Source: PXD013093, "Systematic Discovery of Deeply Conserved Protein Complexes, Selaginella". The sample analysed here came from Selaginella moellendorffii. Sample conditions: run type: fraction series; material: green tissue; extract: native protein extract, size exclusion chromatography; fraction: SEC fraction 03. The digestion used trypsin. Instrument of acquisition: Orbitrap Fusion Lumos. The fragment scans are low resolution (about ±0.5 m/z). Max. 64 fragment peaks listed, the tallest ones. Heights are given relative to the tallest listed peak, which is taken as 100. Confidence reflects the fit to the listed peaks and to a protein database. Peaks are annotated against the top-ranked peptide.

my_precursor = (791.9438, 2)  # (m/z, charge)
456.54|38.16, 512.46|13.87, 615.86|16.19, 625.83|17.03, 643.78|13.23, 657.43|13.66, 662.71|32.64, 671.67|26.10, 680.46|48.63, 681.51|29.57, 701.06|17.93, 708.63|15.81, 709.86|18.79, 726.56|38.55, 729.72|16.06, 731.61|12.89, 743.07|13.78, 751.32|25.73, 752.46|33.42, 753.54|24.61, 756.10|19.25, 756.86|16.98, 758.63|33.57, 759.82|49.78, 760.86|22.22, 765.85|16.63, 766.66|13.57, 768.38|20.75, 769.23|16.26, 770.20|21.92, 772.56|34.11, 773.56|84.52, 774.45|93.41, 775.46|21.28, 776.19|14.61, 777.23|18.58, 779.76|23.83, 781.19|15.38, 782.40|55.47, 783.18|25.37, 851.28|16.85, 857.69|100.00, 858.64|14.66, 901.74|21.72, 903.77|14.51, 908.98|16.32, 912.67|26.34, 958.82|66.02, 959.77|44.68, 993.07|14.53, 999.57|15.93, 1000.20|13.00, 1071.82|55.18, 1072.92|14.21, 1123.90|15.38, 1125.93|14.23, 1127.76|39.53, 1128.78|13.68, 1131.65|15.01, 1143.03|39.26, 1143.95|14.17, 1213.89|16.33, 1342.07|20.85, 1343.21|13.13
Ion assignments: y4+ = 456.54 | y8+ = 857.69 | y9+ = 958.82 | y10+ = 1071.82 | y11+ = 1143.03 | y12+ = 1213.89 | y13+ = 1342.07 | b5+ = 512.46 | b7+ = 726.56 | b9+ = 912.67 | b10+ = 999.57 | b11+ = 1127.76 | b7-H2O+ = 708.63 | y6+ or y13++ = 671.67 | y8+ iso1 = 858.64 | y9+ iso1 = 959.77 | y10+ iso1 = 1072.92 | b11+ iso1 = 1128.78 | y11+ iso1 = 1143.95 | y13+ iso1 = 1343.21
Peptide call: LQQAALTGESQPVLK
Est. probability: 0.99
Calculated monoisotopic mass: 1581.8726 Da
Explained intensity: 36%
Bonds covered: 9 of 14
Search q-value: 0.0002
Order not shown by the fragments: L1-Q2, G8-E9, P12-K15